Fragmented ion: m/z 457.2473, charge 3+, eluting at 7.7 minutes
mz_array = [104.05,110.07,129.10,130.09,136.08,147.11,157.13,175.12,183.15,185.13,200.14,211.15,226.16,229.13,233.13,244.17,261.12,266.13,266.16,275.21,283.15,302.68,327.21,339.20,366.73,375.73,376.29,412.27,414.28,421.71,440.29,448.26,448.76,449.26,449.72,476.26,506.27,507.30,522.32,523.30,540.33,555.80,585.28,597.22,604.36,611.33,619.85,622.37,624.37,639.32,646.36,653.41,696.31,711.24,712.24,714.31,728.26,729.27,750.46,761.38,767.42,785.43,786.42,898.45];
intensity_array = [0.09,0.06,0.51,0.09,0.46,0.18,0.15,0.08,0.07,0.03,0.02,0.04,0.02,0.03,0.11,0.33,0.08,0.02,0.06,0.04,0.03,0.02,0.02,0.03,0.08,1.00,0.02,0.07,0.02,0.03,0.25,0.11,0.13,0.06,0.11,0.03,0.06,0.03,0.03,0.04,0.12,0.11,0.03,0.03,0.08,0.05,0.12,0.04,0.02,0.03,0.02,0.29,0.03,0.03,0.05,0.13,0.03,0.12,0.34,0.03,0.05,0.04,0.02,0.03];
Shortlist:
- MKVIHDKENQK: probable, 90%
Formula: C58H100N18O18S
Precursor error: +1.2 ppm
Explained intensity: 23%
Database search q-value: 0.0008
From protein: N-acetyltransferase domain-containing protein (Celly_3130, F0RDZ2)
Protein's organism: Cellulophaga lytica
Order not fixed by the main ion series: K7-Q10
Peak labels: immonium M (104.05), immonium H (110.07), y(1)-H2O (129.10), y(1)-NH3 (130.09), y(1) (147.11), y(7)++ (449.72), y(8)++ (506.27), y(9)++ (555.80), y(10)-NH3++ (611.33), y(10)++ (619.85), y(5) (646.36), y(6) (761.38), y(7) (898.45)

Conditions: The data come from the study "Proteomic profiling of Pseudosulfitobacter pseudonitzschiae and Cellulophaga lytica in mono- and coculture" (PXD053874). The study covers Cellulophaga lytica and Pseudosulfitobacter pseudonitzschiae. Recorded for this sample: material: cells from agar colonies; medium: RMAR agar (1.2% agar). The digestion used trypsin. The spectra come from Orbitrap Exploris 480, and fragmentation was by HCD.